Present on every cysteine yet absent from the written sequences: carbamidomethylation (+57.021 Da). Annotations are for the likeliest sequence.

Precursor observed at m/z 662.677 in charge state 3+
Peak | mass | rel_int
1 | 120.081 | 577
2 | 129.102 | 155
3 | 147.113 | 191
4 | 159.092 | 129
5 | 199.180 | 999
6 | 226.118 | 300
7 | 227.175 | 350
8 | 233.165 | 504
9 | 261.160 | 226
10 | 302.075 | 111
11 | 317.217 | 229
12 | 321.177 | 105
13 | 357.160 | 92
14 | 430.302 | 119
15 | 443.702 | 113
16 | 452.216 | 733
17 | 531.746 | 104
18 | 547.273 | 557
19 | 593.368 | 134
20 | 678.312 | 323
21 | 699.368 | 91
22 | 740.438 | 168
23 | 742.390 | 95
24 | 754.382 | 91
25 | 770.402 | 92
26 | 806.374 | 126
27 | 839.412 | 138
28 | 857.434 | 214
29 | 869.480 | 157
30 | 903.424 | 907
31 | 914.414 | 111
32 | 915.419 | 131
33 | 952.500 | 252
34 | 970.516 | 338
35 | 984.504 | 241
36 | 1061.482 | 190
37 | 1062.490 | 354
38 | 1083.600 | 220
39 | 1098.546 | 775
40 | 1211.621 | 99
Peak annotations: 147.11: y_1 +K, 321.18: y_3 +SS, 547.27: y_5 +PE, 678.31: y_6 +M, 806.37: y_7 +Q, 903.42: y_8 +P, 452.22: y_8²⁺, 699.37: b_5, 770.40: b_6 +A, 857.43: b_7 +S, 970.52: b_8 +L, 1083.60: b_9 +L, 129.10: y_1-H2O, 443.70: y_8-NH3²⁺, 839.41: b_7-H2O, 952.50: b_8-H2O, 199.18: LL-CO internal, 226.12: PQ internal, 227.18: LL internal, 357.16: PQM internal, 159.09: imm(W)
Peptide call: WVLHYASLLPQMPESSK
Probability: 99%
Mods: none
Calculated mass: 1985.0081 Da
Explained intensity: 59%
Cleavages seen: 10 of 16
Stretches of unproven order: W1-Y5, P13-E14

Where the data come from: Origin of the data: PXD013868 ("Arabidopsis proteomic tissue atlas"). The sample comes from Arabidopsis thaliana. Sample conditions: strain: Columbia-0; genotype: wild type. Digestion of the proteins employed trypsin. The spectra come from Q Exactive HF, and fragmentation was by HCD.